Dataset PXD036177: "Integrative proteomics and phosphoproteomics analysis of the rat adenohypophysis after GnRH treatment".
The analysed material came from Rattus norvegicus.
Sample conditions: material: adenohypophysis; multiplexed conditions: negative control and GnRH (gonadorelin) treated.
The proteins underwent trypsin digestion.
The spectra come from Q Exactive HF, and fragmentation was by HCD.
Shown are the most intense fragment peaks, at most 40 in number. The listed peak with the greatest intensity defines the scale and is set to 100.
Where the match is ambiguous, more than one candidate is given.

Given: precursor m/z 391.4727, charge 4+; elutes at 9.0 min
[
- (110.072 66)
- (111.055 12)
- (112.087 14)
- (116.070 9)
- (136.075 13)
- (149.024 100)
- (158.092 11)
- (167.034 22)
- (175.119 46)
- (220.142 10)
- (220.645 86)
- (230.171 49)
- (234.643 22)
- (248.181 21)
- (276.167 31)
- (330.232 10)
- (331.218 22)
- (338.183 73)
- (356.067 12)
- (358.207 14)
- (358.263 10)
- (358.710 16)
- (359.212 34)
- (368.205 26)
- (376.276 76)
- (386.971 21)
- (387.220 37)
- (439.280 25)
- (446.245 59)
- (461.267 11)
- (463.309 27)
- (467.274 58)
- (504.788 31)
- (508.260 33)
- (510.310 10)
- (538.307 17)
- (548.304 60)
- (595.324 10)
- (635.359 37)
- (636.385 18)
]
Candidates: {"(tmt)-THSSERPYK(tmt)": 0.99}
Modifications: a TMT 6/10/11-plex tag on the N-terminus and a TMT 6/10/11-plex tag on K9
Elemental formula: C63[13C]8H113N17[15N]2O20
Precursor mass error: -0.1 ppm
Bond coverage: 4 of 8
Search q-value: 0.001
Residues the ladder does not order: S4-Y8
Fragment ions: 376.276: y1, 504.788: y6^2, 548.304: y7^2, 331.218: b1, 234.643: b2^2, 358.263: y1-H2O, 386.971: precursor-H2O^4, 387.220: precursor-NH3^4, 110.072: imm. H, 112.087: imm. R-NH3, 136.075: imm. Y, 230.171: tag ion